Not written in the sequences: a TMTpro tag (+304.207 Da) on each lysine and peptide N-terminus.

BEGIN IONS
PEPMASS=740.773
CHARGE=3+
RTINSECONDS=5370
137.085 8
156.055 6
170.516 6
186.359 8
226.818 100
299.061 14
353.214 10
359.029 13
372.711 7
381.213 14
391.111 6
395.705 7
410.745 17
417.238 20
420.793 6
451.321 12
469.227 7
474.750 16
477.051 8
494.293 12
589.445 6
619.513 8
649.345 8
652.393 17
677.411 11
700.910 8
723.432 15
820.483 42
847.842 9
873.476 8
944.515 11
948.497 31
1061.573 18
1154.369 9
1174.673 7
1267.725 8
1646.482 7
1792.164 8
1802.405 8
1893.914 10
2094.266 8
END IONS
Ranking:
  ADGTLADLLILPAGGSK (99%)
Mods: only the fixed ones | Calculated mass: 2219.3022 Da | Matched intensity: 32% | Bond coverage: 8 of 16 | Source protein: Beta-ketoacyl-[acyl-carrier-protein] synthase III (fabH, Q6MLJ5) | Location: 188-204 | Species: Bdellovibrio bacteriovorus
Peak assignments: y5-H2O^2+ (353.214), y6^2+ (410.745), y1 (451.321), b4 (649.345), y4 (652.393), y5 (723.432), y6 (820.483), b7 (948.497), b8 (1061.573), b9 (1174.673)

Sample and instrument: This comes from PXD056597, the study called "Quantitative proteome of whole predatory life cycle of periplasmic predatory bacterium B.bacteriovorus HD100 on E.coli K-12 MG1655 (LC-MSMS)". Material from Bdellovibrio bacteriovorus HD100 was analysed. Conditions of this sample: strain: HD100 and K-12 MG1655; material: cell pellet; genotype: wild type; medium: Ca/HEPES buffer. Digestion was done with trypsin. Note that the instrument was Orbitrap Fusion Lumos.